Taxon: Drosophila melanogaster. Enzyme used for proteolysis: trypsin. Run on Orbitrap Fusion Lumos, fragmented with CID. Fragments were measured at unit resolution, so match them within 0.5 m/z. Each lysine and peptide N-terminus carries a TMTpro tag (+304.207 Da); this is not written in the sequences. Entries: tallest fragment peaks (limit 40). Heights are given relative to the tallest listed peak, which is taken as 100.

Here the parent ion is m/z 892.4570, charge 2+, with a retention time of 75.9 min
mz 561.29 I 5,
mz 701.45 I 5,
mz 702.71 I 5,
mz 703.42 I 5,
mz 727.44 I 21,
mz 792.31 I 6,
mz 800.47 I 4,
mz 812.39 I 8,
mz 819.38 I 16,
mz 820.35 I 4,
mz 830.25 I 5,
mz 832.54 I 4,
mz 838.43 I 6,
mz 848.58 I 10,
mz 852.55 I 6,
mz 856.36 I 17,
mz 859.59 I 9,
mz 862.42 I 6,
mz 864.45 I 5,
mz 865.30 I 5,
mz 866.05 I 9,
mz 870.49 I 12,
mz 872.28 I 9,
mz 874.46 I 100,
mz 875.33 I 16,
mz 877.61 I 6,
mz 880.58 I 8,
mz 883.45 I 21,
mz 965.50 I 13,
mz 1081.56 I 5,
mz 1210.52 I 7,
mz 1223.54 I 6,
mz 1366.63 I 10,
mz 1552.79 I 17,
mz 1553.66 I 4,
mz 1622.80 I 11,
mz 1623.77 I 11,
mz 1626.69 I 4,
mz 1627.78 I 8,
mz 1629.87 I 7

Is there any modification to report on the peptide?
Nope.

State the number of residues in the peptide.
Length: 13 residues.

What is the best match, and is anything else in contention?
LGVEFDEETLDGR 99%

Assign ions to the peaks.
prec-H2O(2+): 883.45
b11: 1552.79
y7: 819.38
b6: 965.50
y12: 1366.63
y10: 1210.52
b8: 1223.54
y5: 561.29
b4: 703.42
y9: 1081.56
y7 isotope: 820.35
b5-H2O: 832.54
b11 isotope: 1553.66

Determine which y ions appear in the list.
y5, y7, y9, y10 and y12.